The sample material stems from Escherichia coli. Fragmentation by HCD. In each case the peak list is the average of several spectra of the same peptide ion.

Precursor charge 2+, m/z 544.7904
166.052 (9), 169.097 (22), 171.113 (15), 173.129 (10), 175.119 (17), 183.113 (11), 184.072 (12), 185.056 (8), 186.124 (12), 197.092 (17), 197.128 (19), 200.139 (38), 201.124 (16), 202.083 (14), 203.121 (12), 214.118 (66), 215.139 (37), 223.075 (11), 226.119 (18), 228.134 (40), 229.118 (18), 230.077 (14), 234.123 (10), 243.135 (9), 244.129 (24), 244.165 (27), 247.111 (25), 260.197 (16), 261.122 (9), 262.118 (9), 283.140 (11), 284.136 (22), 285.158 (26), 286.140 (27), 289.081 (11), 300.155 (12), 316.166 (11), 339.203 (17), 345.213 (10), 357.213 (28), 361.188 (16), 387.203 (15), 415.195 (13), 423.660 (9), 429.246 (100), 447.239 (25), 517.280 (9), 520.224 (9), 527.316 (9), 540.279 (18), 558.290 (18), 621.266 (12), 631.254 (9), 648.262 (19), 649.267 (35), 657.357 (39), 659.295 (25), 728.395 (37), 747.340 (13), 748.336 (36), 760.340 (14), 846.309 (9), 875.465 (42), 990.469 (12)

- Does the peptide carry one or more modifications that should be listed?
  Nope.

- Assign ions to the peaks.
  429.246 y4; 558.290 y5 +E; 657.357 y6 +V; 728.395 y7 +A; 875.465 y8 +F; 214.118 b2 +VN; 361.188 b3 +F; 540.279 y5-H2O; 197.092 b2-NH3; 415.195 b4-NH3; 186.124 a2; 283.140 int PGQ; 300.155 int AVE

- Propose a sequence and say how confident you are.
  VNFAVEPGQK (0.99)